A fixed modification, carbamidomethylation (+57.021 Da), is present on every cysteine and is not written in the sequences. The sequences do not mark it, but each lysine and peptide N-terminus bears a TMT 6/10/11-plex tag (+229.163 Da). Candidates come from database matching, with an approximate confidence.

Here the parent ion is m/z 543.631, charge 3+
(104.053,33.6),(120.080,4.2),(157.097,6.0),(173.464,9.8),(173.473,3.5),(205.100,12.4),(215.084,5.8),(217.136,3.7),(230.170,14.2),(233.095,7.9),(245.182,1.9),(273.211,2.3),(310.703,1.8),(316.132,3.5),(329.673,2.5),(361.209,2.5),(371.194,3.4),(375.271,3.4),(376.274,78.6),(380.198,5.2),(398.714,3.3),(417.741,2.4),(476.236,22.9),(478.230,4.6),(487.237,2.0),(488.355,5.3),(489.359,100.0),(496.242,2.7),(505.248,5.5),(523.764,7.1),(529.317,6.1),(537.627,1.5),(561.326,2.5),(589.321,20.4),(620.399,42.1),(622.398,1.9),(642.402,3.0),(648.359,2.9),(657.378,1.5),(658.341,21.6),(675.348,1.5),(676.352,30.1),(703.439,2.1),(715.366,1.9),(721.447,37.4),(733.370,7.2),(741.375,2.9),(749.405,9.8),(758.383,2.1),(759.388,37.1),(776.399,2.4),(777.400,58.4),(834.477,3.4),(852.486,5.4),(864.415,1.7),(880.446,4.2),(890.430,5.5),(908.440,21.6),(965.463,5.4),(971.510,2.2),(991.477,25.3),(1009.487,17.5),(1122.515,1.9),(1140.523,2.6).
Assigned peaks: 376.27 -> y1 +K, 489.36 -> y2 +L, 245.18 -> y2²⁺, 620.40 -> y3 +M, 310.70 -> y3²⁺, 721.45 -> y4 +T, 852.49 -> y5 +M, 361.21 -> b1 +M, 476.24 -> b2 +D, 589.32 -> b3 +L, 676.35 -> b4 +S, 777.40 -> b5 +T, 908.44 -> b6 +M, 1009.49 -> b7 +T, 1140.52 -> b8 +M, 703.44 -> y4-H2O, 834.48 -> y5-H2O, 417.74 -> y5-H2O²⁺, 658.34 -> b4-H2O, 759.39 -> b5-H2O, 890.43 -> b6-H2O, 991.48 -> b7-H2O, 1122.52 -> b8-H2O, 561.33 -> a3, 648.36 -> a4, 749.41 -> a5, 880.45 -> a6, 537.63 -> parent-H2O³⁺, 205.10 -> internal TM-CO, 215.08 -> internal TM-H2O, 233.10 -> internal TM, 104.05 -> imm. M, 230.17 -> tag ion
Peptide call: MDLSTMTMLK
Confidence in the match: confident, 99%
Mods: only the fixed ones
Matched intensity: 84%
Cleavages seen: 9 of 9
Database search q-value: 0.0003
Species: Chaetomium thermophilum
Order taken from the database: none

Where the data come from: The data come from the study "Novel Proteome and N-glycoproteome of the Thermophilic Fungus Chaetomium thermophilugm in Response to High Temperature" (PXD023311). Sampled organism(s): Thermochaetoides thermophila. Protein digestion was performed with trypsin. Run on Q Exactive Plus, fragmented with HCD.